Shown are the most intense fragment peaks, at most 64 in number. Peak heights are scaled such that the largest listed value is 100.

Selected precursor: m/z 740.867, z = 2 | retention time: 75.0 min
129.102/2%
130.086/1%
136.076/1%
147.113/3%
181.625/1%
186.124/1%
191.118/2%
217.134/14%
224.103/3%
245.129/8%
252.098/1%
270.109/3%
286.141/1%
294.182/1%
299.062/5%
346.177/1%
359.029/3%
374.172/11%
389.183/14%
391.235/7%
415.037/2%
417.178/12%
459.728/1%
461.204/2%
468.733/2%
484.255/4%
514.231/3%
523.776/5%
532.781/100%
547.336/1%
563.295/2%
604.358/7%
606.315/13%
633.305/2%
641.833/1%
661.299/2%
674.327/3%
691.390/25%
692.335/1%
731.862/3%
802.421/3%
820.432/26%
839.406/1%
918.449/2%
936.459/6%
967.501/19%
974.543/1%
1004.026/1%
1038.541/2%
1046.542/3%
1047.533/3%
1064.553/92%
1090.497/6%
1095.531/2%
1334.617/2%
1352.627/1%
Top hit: (-17.03)-QSAFPFESGRPFK, confident
PTMs: cyclisation to pyroglutamate on the N-terminus; Chemical formula: C70H97N17O19; Monoisotopic mass: 1479.7147 Da; Share of listed intensity explained: 90%; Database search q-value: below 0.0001; Measured neutral mass: 1479.719 Da
Fragment matches: 129.102 y1-H2O, 130.086 y1-NH3, 147.113 y1, 217.134 int FP-CO, 245.129 int FP, 252.098 b3-H2O, 270.109 b3, 294.182 y2, 374.172 int PFE, 389.183 a4, 391.235 y3, 417.178 b4, 461.204 int PFES, 484.255 y8 2+, 514.231 b5, 523.776 y9-H2O 2+, 532.781 y9 2+, 547.336 y4, 604.358 y5, 606.315 y10 2+, 633.305 a6, 641.833 y11 2+, 661.299 b6, 674.327 int PFESGR, 691.390 y6, 731.862 prec-H2O 2+, 802.421 y7-H2O, 820.432 y7, 967.501 y8, 1046.542 y9-H2O, 1047.533 y9-NH3, 1064.553 y9, 1090.497 b10, 1334.617 b12

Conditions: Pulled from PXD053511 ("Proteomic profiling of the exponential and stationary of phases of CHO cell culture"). Source organism: Cricetulus griseus. Conditions of this sample: strain: CHO-K1GS (non-antibody producing); material: cell pellet; medium: CD FortiCHO with 4 mM L-glutamine; treatment: cycloheximide before harvest; dose: 100 µg/ml for 5 min; time: 96 h (exponential phase). Proteolysis was carried out with trypsin. Acquisition details: instrument Orbitrap Eclipse, fragmentation HCD.